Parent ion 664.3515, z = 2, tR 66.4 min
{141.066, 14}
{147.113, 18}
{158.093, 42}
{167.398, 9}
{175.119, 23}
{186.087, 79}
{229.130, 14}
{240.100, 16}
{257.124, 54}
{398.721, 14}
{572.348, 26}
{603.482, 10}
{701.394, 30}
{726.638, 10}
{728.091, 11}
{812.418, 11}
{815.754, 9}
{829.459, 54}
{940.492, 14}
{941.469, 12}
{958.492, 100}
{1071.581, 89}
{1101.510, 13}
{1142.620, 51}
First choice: NAALEQENGLLR
Posterior probability: 99%
PTMs: none | Calculated mass: 1326.6892 Da | Protein match: TSC22 domain family protein 4 (Tsc22d4, Q9EQN3) | Neutral mass: 1326.688 Da
Identified fragments: y1 175.12, y5 572.35, y6 701.39, y7 829.46, y8 958.49, y9 1071.58, y10 1142.62, b2 186.09, b3 257.12, y7-NH3 812.42, y8-H2O 940.49, y8-NH3 941.47, b3-NH3 240.10, a2 158.09, a3 229.13

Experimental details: Source organism: Mus musculus. Protease: trypsin. The fragmentation method was HCD, and the measurements were made on Orbitrap Exploris 480.